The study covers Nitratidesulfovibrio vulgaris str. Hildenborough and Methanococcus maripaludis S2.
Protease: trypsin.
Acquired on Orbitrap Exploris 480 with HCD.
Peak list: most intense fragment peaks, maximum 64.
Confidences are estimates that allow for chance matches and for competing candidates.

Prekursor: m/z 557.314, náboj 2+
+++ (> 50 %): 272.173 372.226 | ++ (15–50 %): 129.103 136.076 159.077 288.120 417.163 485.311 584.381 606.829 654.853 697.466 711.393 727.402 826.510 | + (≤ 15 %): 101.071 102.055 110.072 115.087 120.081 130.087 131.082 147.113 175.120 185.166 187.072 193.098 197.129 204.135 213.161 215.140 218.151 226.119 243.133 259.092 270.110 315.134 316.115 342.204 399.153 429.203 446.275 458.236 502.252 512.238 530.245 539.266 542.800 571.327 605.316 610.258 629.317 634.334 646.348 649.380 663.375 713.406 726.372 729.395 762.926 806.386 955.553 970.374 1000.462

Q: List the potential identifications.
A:
  TGEEIVIPAGK [0.99]

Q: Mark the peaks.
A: y4 (372.226), y6 (584.381), b2 (159.077), y5 (485.311), y7 (697.466), b4 (417.163), b3 (288.120), y1-H2O (129.103), y8 (826.510), imm(E) (102.055), int. EI-CO (215.140), y1 (147.113), y2 (204.135), a2 (131.082), int. EE (259.092), int. GE (187.072), b5 (530.245), y1-NH3 (130.087), int. IV (213.161), int. EI (243.133), int. IV-CO (185.166), b6 (629.317), b4-H2O (399.153), a5 (502.252), int. GEE (316.115), b5-H2O (512.238), y9 (955.553), int. PAG (226.119), int. GEEI (429.203), int. EIV (342.204), b3-H2O (270.110)

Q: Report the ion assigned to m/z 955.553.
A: m/z 955.553 is y9: the last 9 residues (EEIVIPAGK), charge 1+.

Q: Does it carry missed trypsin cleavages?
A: No.

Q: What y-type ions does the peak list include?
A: y1, y2, y4, y5, y6, y7, y8 and y9.

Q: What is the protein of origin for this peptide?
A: DNA-binding protein HU (hup-2, Q72E15, Nitratidesulfovibrio vulgaris), residues 66 to 76.